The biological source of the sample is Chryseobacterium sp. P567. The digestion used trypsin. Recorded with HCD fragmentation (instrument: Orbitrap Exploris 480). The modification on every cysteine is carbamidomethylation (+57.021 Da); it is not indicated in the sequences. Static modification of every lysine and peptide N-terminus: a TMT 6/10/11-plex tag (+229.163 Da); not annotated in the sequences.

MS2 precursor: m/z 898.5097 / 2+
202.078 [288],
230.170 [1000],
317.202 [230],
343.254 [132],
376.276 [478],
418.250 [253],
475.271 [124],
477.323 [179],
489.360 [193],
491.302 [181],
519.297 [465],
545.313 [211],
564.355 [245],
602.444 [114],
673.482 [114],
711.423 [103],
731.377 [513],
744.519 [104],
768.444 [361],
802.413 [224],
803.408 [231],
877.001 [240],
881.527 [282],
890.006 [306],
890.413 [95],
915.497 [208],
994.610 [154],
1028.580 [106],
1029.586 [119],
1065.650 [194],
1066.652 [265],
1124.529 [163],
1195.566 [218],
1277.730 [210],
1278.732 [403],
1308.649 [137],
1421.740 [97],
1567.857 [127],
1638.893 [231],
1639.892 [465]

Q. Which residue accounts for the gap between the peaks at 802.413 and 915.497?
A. Subtraction gives 113.084, which matches the residue mass of leucine or isoleucine (L/I) (113.084).

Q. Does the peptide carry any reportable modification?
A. The answer is no.

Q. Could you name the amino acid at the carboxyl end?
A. K = lysine.

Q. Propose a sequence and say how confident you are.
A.
1) STTPDAILGFSTK: very strong, 99%

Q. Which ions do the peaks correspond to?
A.
- 230.170: tag ion
- 317.202: b1+
- 376.276: y1+
- 418.250: b2+
- 477.323: y2+
- 491.302: a3+
- 519.297: b3+
- 564.355: y3+
- 711.423: y4+
- 731.377: b5+
- 768.444: y5+
- 802.413: b6+
- 881.527: y6+
- 890.006: prec-NH3++
- 915.497: b7+
- 994.610: y7+
- 1028.580: b8+
- 1029.586: b8+ 13C
- 1065.650: y8+
- 1277.730: y10+

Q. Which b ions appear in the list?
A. b1, b2, b3, b5, b6, b7 and b8.